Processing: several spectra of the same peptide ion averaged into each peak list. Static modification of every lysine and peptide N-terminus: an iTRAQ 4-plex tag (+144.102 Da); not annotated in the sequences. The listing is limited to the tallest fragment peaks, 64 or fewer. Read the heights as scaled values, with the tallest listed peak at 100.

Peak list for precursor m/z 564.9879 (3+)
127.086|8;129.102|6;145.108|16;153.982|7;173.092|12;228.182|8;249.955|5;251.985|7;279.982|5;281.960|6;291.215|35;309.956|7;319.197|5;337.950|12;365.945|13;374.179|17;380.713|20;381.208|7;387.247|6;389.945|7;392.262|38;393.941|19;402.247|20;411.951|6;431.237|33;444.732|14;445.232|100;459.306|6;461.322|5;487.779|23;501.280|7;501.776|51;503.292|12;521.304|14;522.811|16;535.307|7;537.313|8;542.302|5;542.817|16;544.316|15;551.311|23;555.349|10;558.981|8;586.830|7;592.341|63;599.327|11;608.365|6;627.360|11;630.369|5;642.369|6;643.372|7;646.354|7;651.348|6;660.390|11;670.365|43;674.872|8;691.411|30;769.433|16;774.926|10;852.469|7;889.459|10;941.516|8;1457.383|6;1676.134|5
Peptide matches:
* NDKNEIVAETK (very high)
Modified residues: only the fixed ones | Chemical formula: C64[13C]9H125N18[15N]3O24 | Theoretical neutral mass: 1691.9419 Da | Explained intensity: 50% | Bond coverage: 8 of 10 | Order not fixed by the main ion series: N1-D2, K3-N4
Annotated peaks: 145.11 cleaved tag, 291.22 y(1), 374.18 b(2), 380.71 b(4)++, 381.21 b(4)++ isotope, 387.25 internal-KN, 392.26 y(2), 445.23 b(5)++, 501.78 b(6)++, 503.29 y(3)-H2O, 521.30 y(3), 542.30 b(7)-H2O++, 551.31 b(7)++, 558.98 prec-H2O+++, 586.83 b(8)++, 592.34 y(4), 651.35 b(9)++, 660.39 y(9)++, 691.41 y(5), 889.46 b(5)

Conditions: The sample was obtained from Plasmodium falciparum. Method used for fragmentation: HCD.